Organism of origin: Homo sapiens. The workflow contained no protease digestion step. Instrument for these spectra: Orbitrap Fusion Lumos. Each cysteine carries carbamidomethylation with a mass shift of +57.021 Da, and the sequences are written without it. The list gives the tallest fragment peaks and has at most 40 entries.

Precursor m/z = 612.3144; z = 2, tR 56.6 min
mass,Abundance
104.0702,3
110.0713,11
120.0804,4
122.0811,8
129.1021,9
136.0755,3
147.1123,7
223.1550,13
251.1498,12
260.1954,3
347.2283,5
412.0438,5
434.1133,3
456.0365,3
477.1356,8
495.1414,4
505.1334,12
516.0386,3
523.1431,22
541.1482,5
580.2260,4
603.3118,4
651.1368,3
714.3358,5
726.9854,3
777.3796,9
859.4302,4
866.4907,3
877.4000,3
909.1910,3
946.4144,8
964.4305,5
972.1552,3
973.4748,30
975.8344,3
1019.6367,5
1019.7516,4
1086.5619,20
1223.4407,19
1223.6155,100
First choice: HLNYWYSLK
ID confidence: confident
Mods: none
Matched intensity: 64%
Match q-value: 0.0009
Precursor neutral mass: 1222.614 Da
Order taken from the database: Y4-W5
Ions assigned:
147.1123: y1
260.1954: y2
347.2283: y3
859.4302: y6
973.4748: y7
1086.5619: y8
251.1498: b2
714.3358: b5
877.4000: b6
964.4305: b7
129.1021: y1-18
946.4144: b7-18
223.1550: a2
603.3118: parent-18^2
1223.6155: parent
110.0713: Imm-H
136.0755: Imm-Y